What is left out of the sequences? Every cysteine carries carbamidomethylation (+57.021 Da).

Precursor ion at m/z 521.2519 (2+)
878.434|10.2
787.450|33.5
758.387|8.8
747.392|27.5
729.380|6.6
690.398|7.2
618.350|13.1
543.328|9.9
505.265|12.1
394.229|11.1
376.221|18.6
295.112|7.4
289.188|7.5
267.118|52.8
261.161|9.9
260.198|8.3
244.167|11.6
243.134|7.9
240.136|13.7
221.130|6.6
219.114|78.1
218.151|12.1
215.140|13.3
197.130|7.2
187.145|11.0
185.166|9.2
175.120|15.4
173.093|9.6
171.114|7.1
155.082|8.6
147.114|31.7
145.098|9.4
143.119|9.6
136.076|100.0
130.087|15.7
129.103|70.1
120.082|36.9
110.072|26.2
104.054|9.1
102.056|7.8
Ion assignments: y1 (147.114), y2 (218.151), y3 (289.188), y4 (376.221), y5 (505.265), y6 (618.350), y7 (747.392), y8 (878.434), b2 (295.112), y1-H2O (129.103), y1-NH3 (130.087), y7-H2O (729.380), a2 (267.118), internal EI-CO (215.140), internal EI (243.134), immonium E (102.056), immonium M (104.054), immonium Y (136.076)
Top candidate: YMEIESAAK, confident, 99%
Mods: none
Formula: C45H72N10O16S
Theoretical neutral mass: 1040.4848 Da
Precursor mass error: +4.2 ppm
Bond coverage: 8 of 8
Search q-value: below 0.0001
Measured neutral mass: 1040.489 Da
Order not fixed by the main ion series: none

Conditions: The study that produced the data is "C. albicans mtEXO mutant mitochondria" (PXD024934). Taxon: Candida albicans. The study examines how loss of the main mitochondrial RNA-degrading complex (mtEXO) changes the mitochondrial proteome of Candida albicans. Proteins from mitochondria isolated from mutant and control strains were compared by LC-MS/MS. Conditions of this sample: material: isolated mitochondria; extract: FASP trypsin digest. Proteins were subjected to digestion with trypsin. For these measurements the instrument was LTQ Orbitrap Elite and fragmentation was done by HCD.